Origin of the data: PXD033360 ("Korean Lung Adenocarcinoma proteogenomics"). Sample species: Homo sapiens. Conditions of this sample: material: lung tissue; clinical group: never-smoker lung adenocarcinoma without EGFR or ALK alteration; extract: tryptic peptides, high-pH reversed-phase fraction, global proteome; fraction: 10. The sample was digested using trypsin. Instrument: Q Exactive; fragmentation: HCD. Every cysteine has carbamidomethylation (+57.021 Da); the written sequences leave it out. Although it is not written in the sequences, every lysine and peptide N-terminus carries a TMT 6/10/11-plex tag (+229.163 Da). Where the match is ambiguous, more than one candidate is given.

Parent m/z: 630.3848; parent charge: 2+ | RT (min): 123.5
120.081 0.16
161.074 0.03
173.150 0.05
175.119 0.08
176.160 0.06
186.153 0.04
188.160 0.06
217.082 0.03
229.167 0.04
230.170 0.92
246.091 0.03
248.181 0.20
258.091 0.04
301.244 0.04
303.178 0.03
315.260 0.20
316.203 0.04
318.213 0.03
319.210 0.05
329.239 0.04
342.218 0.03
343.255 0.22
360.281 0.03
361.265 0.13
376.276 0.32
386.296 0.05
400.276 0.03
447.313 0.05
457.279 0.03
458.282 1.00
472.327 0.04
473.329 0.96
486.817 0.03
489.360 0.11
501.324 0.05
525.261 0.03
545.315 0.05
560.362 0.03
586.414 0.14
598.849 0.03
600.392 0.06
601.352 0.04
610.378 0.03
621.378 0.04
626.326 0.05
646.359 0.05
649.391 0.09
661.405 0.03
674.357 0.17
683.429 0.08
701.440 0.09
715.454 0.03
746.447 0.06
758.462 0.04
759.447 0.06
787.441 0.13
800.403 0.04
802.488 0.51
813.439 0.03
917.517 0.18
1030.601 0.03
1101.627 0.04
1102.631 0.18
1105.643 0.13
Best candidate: IDSELPK
Probability correct: 45%
Lower-ranked matches: DLSELPK (20%); DISELPK (10%)
Matched peaks (first sequence):
mz,ion
217.082,int SE
230.170,whole tag
315.260,a1
343.255,b1
376.276,y1
458.282,b2
473.329,y2
545.315,b3
586.414,y3
621.378,p-H2O²⁺
646.359,a4
674.357,b4
715.454,y4
759.447,a5
787.441,b5
802.488,y5
917.517,y6